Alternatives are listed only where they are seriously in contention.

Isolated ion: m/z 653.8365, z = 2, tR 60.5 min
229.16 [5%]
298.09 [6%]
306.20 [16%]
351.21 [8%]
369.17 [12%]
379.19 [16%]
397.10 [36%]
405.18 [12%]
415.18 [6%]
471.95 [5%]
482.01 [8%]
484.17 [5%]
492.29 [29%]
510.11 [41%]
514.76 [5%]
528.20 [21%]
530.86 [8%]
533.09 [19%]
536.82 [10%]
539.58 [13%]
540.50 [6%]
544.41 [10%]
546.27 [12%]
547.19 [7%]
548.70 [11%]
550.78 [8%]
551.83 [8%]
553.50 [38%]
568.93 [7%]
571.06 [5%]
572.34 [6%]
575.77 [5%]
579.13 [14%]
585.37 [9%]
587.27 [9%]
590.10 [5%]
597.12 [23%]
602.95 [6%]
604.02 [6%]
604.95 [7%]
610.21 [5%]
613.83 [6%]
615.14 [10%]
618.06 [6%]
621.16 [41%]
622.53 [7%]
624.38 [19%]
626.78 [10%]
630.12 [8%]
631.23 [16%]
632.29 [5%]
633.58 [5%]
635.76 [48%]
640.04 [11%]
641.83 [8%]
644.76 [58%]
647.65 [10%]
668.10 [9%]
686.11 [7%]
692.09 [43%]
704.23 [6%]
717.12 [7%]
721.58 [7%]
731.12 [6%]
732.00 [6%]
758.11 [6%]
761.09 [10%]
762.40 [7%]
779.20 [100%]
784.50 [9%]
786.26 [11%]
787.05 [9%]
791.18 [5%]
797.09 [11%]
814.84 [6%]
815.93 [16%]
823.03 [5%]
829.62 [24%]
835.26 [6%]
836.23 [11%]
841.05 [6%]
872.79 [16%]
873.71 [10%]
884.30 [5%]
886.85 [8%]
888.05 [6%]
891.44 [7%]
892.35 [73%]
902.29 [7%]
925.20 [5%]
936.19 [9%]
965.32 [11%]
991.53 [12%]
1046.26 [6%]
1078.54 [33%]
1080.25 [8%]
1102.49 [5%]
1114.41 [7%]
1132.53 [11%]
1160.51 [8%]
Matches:
1. EVSVLSAESVMR, probability 0.99
Modified residues: none
Elemental formula: C54H95N15O20S
Theoretical neutral mass: 1305.6599 Da
Precursor mass error: -1.1 ppm
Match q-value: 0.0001
Order not shown by the fragments: E1-V2
Fragment assignments: 229.16 = b(2), 298.09 = b(3)-H2O, 306.20 = y(2), 397.10 = b(4)-H2O, 405.18 = y(3), 415.18 = b(4), 492.29 = y(4), 510.11 = b(5)-H2O, 528.20 = b(5), 597.12 = b(6)-H2O, 615.14 = b(6), 621.16 = y(5), 644.76 = parent-H2O²⁺, 692.09 = y(6), 779.20 = y(7), 884.30 = b(9)-H2O, 892.35 = y(8), 902.29 = b(9), 991.53 = y(9), 1078.54 = y(10), 1114.41 = b(11)-H2O, 1132.53 = b(11), 1160.51 = y(11)-NH3

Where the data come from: The proteins underwent trypsin digestion. MS/MS on Orbitrap Fusion Lumos, fragmentation by CID. Low-resolution MS/MS; allow 0.5 m/z on fragment masses.